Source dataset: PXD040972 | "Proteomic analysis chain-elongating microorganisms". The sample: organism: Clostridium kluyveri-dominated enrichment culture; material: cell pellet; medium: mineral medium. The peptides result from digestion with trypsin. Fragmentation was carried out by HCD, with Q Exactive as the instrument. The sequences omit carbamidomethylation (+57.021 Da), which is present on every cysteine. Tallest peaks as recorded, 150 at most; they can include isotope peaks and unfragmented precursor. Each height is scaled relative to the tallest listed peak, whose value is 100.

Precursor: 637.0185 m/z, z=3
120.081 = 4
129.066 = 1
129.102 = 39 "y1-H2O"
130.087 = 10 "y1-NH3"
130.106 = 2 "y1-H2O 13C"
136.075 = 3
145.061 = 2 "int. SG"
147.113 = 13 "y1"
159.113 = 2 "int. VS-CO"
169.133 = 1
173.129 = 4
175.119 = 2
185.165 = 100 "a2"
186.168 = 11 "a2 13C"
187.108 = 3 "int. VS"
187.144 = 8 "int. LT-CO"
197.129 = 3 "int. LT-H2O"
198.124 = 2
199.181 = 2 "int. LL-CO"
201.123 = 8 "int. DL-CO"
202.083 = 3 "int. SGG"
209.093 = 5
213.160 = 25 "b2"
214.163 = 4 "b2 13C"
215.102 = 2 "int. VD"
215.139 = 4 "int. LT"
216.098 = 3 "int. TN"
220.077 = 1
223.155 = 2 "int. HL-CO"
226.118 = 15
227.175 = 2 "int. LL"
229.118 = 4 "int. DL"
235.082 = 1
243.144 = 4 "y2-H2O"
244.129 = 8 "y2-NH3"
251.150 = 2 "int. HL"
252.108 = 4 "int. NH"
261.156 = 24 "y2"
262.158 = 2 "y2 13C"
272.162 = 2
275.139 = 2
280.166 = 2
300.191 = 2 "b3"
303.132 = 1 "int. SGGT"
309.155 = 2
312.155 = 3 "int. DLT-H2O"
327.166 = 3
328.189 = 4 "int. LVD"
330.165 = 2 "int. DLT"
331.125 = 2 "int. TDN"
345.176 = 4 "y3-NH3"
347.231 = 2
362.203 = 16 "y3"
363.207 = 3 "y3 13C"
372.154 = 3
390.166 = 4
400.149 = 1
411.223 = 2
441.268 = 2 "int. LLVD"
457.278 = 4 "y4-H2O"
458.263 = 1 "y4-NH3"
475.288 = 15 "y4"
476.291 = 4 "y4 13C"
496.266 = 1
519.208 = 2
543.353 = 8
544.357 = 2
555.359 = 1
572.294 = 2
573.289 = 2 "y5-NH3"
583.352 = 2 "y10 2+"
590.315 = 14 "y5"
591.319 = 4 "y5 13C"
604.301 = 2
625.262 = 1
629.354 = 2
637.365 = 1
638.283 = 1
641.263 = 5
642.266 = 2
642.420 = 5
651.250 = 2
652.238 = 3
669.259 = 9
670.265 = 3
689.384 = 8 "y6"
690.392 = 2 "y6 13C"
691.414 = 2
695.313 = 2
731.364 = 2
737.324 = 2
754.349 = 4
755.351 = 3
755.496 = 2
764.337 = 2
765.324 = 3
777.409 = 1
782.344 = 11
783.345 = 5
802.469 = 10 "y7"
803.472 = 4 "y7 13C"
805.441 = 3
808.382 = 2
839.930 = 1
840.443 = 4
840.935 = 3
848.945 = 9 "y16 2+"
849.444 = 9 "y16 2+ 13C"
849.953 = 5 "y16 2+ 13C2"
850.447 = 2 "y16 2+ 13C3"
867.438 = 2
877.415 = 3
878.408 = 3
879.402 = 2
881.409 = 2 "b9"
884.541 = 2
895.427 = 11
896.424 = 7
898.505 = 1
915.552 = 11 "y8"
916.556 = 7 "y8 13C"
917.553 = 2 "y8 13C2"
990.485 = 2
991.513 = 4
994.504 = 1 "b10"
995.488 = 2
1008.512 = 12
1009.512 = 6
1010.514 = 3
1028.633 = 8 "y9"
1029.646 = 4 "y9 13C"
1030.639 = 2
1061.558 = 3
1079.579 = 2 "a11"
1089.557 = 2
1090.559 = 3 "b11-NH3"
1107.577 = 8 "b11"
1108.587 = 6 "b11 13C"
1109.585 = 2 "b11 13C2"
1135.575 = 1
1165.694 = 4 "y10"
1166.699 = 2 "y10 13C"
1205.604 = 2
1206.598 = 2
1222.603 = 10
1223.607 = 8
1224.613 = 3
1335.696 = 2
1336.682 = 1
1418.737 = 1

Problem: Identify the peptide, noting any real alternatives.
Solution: LVSGGTDNHLLLVDLTNK (confident, 99%)

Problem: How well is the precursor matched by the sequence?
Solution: Error in ppm: +1.1 (calculated m/z 637.0178).

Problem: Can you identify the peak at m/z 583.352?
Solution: At m/z 583.352: y10 2+, corresponding to the last 10 residues (HLLLVDLTNK), charge 2+.

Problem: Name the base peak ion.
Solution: The peak at m/z 185.165 comes from a2, that is, the first 2 residues (LV), charge 1+, minus CO.

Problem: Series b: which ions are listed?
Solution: b2, b3, b9, b10 and b11.